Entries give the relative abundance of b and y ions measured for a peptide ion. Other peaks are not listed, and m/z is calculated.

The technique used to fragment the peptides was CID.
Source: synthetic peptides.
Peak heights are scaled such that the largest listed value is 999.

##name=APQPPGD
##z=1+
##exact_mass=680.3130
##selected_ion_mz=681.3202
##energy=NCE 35
# Peak m/z	Height	label
288.119	290	y3+
385.172	999	y4+
394.208	30	b4+
513.230	40	y5+
548.283	30	b6+
610.283	30	y6+
$$$$

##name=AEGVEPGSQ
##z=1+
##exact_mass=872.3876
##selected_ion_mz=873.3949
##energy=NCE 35
# Peak m/z	Height	label
291.130	20	y3+
388.183	999	y4+
486.219	10	b5+
517.225	70	y5+
616.294	10	y6+
640.294	50	b7+
673.315	40	y7+
727.326	240	b8+
$$$$

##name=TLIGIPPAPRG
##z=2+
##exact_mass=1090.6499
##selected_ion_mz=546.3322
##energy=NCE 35
# Peak m/z	Height	label
215.139	40	b2+
328.223	20	b3+
329.193	30	y3+
385.245	90	b4+
439.266	80	y9++
497.283	40	y5+
498.329	569	b5+
594.336	999	y6+
595.381	240	b6+
692.434	10	b7+
707.420	20	y7+
763.471	20	b8+
764.441	90	y8+
877.525	40	y9+
$$$$

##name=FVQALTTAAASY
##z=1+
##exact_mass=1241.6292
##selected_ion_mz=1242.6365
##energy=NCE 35
# Peak m/z	Height	label
446.240	10	b4+
559.324	10	b5+
660.372	40	b6+
684.320	20	y7+
761.419	50	b7+
797.404	30	y8+
832.456	190	b8+
868.441	40	y9+
903.493	460	b9+
974.531	999	b10+
996.500	10	y10+
1061.563	939	b11+
$$$$

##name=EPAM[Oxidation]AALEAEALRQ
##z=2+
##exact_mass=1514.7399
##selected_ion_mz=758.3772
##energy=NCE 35
# Peak m/z	Height	label
227.103	13	b2+
298.140	13	b3+
303.178	645	y2+
408.714	13	y7++
416.262	278	y3+
445.175	51	b4+
465.256	38	y8++
487.299	670	y4+
500.775	38	y9++
516.212	76	b5+
536.293	63	y10++
587.249	139	b6+
609.811	152	y11++
616.341	619	y5+
645.330	468	y12++
685.343	999	b13++
687.378	986	y6+
693.856	253	y13++
700.333	303	b7+
816.421	885	y7+
829.376	126	b8+
900.413	177	b9+
929.505	771	y8+
1000.542	619	y9+
1029.456	114	b10+
1071.579	316	y10+
1100.493	51	b11+
1213.577	114	b12+
1218.615	25	y11+
1289.652	38	y12+
1369.678	329	b13+
$$$$

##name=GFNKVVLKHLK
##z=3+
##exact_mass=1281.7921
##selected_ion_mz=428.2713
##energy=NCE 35
# Peak m/z	Height	label
205.097	87	b2+
260.197	43	y2+
319.721	65	y5++
369.255	43	y6++
397.256	87	y3+
418.789	239	y7++
447.235	87	b4+
482.837	22	y8++
512.309	87	b9++
525.351	43	y4+
539.858	999	y9++
546.303	65	b5+
568.851	196	b10++
613.393	109	y10++
638.435	87	y5+
645.372	43	b6+
758.456	22	b7+
$$$$

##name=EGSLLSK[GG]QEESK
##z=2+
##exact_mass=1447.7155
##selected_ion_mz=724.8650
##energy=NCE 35
# Peak m/z	Height	label
234.145	70	y2+
274.103	20	b3+
363.187	50	y3+
387.187	30	b4+
475.233	30	y7++
492.230	120	y4+
500.271	60	b5+
531.775	100	y8++
587.304	30	b6+
588.317	110	y9++
620.289	200	y5+
631.833	70	y10++
660.344	80	y11++
829.441	70	b7+
862.427	240	y6+
949.458	999	y7+
957.500	40	b8+
1062.543	250	y8+
1086.543	40	b9+
1175.627	20	y9+
1215.585	70	b10+
1302.617	30	b11+
$$$$